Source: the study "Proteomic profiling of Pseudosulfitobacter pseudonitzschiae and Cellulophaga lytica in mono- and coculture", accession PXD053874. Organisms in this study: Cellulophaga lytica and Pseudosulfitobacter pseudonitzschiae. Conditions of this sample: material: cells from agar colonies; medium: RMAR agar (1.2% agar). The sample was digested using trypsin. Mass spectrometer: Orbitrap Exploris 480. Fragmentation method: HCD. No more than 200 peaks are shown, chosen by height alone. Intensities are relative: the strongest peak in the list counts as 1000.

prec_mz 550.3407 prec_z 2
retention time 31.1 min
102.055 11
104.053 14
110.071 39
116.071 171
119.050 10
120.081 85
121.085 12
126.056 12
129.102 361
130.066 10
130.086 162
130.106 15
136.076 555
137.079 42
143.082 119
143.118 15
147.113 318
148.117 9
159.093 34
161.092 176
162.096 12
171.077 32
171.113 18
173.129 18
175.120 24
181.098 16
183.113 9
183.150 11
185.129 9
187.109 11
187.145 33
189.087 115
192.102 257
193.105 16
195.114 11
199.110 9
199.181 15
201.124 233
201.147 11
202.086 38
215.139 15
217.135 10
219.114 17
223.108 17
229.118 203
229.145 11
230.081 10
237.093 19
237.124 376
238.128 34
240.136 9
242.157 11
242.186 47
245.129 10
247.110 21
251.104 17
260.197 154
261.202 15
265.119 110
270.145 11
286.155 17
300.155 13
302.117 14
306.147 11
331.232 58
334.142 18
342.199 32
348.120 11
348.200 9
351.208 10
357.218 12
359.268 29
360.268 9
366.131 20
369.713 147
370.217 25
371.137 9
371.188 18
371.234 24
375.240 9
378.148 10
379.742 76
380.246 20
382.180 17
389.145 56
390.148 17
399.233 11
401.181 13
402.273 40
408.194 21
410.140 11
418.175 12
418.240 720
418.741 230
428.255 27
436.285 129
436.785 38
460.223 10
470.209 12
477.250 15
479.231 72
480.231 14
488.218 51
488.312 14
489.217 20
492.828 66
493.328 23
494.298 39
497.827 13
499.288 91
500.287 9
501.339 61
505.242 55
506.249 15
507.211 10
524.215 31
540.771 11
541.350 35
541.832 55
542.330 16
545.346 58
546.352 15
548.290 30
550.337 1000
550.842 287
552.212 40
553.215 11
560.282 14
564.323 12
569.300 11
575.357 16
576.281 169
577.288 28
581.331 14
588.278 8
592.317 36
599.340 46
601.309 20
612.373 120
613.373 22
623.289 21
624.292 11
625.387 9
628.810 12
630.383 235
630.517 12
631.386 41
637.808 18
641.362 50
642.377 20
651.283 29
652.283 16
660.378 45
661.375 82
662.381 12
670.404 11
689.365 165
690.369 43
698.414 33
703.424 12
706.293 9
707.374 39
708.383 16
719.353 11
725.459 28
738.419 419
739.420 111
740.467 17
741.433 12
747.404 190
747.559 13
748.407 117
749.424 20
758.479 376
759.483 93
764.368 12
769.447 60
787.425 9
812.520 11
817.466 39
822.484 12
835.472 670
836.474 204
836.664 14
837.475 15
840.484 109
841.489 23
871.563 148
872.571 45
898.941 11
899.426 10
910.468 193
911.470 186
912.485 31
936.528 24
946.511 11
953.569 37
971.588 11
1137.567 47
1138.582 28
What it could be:
- DLIKEVAALK, high
Formula: C50H90N12O15 | Monoisotopic mass: 1098.6649 Da | Error: +1.8 ppm | Bonds covered: 9 of 9 | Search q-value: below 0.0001 | Observed mass: 1098.667 Da | Residues whose order the peaks leave open: none
Fragment annotation: immonium E = 102.06 | y1-H2O = 129.10 | y1-NH3 = 130.09 | y1-H2O iso1 = 130.11 | y1 = 147.11 | y1 iso1 = 148.12 | a2 = 201.12 | b2 = 229.12 | y2-H2O = 242.19 | y2 = 260.20 | y2 iso1 = 261.20 | internal-EVA = 300.16 | y3 = 331.23 | b3 = 342.20 | y7^2 = 379.74 | y7^2 iso1 = 380.25 | y4 = 402.27 | internal-KEVA = 428.26 | y8^2 = 436.29 | y8^2 iso1 = 436.79 | y9^2 = 492.83 | y9^2 iso1 = 493.33 | y5 = 501.34 | prec-NH3^2 = 541.83 | prec-NH3^2 iso1 = 542.33 | prec^2 = 550.34 | prec^2 iso1 = 550.84 | b5-H2O = 581.33 | b5 = 599.34 | y6-H2O = 612.37 | y6-H2O iso1 = 613.37 | y6 = 630.38 | y6 iso1 = 631.39 | b6 = 698.41 | y7-H2O = 740.47 | y7 = 758.48 | y7 iso1 = 759.48 | b7 = 769.45 | b8 = 840.48 | b8 iso1 = 841.49 | y8 = 871.56 | y8 iso1 = 872.57 | b9 = 953.57
Probably mixed in: YTPPFYAIK/2 at m/z 550.30, with b2 = 265.12 | y4 = 494.30 | y5 = 641.36 | y6 = 738.42 | y7 = 835.47